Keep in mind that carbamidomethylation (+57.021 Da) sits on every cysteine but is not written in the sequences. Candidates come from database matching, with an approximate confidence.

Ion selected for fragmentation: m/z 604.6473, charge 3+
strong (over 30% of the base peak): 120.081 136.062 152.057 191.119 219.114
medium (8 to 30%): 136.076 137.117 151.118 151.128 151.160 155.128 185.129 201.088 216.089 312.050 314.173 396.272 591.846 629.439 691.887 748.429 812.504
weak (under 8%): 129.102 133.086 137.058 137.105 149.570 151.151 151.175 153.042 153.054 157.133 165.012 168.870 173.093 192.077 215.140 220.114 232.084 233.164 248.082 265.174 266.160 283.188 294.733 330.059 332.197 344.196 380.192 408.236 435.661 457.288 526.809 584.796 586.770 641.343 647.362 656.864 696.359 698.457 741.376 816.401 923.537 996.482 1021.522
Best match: AFLAELEQNS(ph)PK(+8)IQK(+8)
Estimated confidence: near certain
Mods: phosphorylation on S10, a heavy SILAC label on K12 and a heavy SILAC label on K15; Elemental formula: C65[13C]12H127N16[15N]4O27P; Calculated monoisotopic mass: 1810.9201 Da; Matched intensity: 38%; Neutral mass: 1810.920 Da; Stretches of unproven order: A1-F2, A4-S10, P11-K12
Labelled peaks: y1+ 155.128 | y2+ 283.188 | y3+ 396.272 | y5+ 629.439 | b2+ 219.114 | b3+ 332.197 | y1-H2O+ 137.117 | y2-H2O+ 265.174 | y2-NH3+ 266.160 | y6-H3PO4+ 698.457 | y7-H3PO4+ 812.504 | y10-H3PO4++ 591.846 | y11-H2O++ 696.359 | y12-H3PO4++ 691.887 | y13-H3PO4++ 748.429 | a2+ 191.119 | internal LAE 314.173 | imm. F 120.081 | b2+ M+1 220.114

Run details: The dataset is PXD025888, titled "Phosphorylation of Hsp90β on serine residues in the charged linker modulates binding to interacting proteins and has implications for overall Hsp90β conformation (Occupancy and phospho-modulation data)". Species: Homo sapiens. Instrument: Orbitrap Fusion.